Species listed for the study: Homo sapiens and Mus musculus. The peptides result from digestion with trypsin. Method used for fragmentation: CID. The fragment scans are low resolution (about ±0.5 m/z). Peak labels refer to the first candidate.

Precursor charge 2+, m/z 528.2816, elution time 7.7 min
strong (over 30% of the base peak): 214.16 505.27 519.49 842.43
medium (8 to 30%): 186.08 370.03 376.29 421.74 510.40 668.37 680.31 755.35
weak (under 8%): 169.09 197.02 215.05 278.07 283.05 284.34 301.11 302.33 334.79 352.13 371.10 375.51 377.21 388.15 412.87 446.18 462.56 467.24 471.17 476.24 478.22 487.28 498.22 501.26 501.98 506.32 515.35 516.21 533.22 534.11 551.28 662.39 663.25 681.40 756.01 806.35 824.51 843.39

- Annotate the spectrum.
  {"y1": 376.29, "y2": 505.27, "y3": 668.37, "y4": 755.35, "y5": 842.43, "y5++": 421.74, "y6++": 471.17, "b2": 214.16, "b3": 301.11, "b4": 388.15, "b5": 551.28, "b6": 680.31, "y5-H2O": 824.51, "b2-NH3": 197.02, "b3-H2O": 283.05, "b5-H2O": 533.22, "b6-NH3": 663.25, "a2": 186.08, "prec-H2O++": 519.49, "y1 13C": 377.21, "y2 13C": 506.32, "b6 13C": 681.40, "y5 13C": 843.39}

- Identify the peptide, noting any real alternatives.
    NVSSYEK[TMT6plex] (confidence 0.99)

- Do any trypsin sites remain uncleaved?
  Zero missed sites.

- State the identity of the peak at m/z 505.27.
  m/z 505.27 is y2: the last 2 residues (EK), charge 1+.

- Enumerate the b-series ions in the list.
  b2, b3, b4, b5 and b6.

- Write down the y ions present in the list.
  y1, y2, y3, y4, y5 and y6.